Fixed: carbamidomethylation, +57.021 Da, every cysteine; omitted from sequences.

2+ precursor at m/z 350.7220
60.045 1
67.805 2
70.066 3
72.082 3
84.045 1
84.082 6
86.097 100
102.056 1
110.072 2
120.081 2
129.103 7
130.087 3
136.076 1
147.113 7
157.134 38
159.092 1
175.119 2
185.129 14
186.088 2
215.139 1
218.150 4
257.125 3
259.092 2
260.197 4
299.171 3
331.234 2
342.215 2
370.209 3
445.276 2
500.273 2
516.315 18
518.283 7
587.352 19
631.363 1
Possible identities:
- LAANLAK [high]
Mods: none
Elemental formula: C31H57N9O9
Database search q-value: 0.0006
Source protein: Glucuronosyltransferase (WBGene00092792, A0A2A6BDX8)
Residues: 469-475
Organism: Pristionchus pacificus
Stretches of unproven order: none
Annotation:
K-NH3 immonium	84.082
L/I immonium	86.097
y1-H2O	129.103
y1-NH3	130.087
y1	147.113
a2	157.134
b2	185.129
internal AN	186.088
y2	218.150
internal AAN	257.125
internal ANL	299.171
y3	331.234
a4	342.215
b4	370.209
y4	445.276
y5	516.315
y6	587.352

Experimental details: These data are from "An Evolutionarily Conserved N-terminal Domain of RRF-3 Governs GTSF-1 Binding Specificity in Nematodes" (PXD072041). Species listed for the study: Caenorhabditis briggsae and Pristionchus pacificus. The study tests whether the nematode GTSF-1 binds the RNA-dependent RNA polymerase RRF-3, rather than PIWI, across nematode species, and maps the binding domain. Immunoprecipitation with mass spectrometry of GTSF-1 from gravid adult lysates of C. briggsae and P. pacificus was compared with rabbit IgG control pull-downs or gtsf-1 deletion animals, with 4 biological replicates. Conditions of this sample: material: whole animals (gravid adults); genotype: wild type; treatment: IgG control (rabbit IgG); time: adult; extract: immunoprecipitation. The digesting enzyme was trypsin. The instrument in this experiment was Q Exactive Plus; ions were fragmented by HCD.